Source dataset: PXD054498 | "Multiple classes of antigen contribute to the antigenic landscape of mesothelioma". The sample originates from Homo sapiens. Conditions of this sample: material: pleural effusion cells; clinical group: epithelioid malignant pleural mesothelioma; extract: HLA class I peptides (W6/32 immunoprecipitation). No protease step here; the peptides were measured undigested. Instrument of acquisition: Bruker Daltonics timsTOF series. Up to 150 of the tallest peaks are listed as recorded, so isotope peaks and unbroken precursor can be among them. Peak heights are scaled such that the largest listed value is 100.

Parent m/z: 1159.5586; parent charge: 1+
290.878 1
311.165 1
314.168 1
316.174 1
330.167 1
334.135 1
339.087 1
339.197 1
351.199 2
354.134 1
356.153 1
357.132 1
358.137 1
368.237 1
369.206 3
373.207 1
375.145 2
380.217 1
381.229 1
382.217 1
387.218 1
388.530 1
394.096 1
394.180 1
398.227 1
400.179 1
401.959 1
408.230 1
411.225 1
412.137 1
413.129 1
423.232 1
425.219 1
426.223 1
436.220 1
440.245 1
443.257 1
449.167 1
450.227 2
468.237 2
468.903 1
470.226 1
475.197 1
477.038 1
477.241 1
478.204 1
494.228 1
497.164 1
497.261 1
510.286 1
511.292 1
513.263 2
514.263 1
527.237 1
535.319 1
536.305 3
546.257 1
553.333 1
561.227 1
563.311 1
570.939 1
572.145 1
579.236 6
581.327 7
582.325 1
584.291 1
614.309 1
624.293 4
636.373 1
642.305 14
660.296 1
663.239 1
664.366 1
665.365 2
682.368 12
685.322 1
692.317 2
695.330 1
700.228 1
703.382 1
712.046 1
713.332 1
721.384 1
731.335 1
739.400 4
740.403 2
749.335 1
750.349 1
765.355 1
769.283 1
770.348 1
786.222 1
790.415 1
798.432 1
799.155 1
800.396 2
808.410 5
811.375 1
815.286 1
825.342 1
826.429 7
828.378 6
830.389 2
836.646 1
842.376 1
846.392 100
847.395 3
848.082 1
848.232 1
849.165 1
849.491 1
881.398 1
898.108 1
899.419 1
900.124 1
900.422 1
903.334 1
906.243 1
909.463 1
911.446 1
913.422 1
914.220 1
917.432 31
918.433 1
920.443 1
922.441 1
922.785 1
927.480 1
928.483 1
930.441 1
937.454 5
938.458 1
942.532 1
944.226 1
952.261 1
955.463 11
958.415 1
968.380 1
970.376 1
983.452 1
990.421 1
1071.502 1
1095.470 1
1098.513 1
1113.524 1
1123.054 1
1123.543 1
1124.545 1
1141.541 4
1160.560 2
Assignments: 334.14: y2, 579.24: y5, 692.32: y6, 749.34: y7, 846.39: y8, 917.43: y9, 314.17: b3, 411.23: b4, 468.24: b5, 581.33: b6, 682.37: b7, 739.40: b8, 826.43: b9, 955.46: b10, 561.23: y5-H2O, 731.34: y7-H2O, 828.38: y8-H2O, 899.42: y9-H2O, 450.23: b5-H2O, 563.31: b6-H2O, 664.37: b7-H2O, 721.38: b8-H2O, 808.41: b9-H2O, 937.45: b10-H2O, 440.25: a5, 553.33: a6, 798.43: a9, 927.48: a10, 1141.54: precursor-H2O, 339.20: IAPG internal, 369.21: PGLT internal, 375.15: TGSE internal, 513.26: PGLTGS internal, 514.26: PGLTGS internal isotope, 582.33: b6 isotope, 740.40: b8 isotope, 847.40: y8 isotope, 900.42: y9-H2O isotope, 918.43: y9 isotope, 928.48: a10 isotope, 938.46: b10-H2O isotope
Assignment: EIAPGLTGSEW
Match confidence: 0.99
Mods: none; Chemical formula: C52H78N12O18; Error: -3.8 ppm; Explained intensity: 73%; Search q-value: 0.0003; Order taken from the database: E1-I2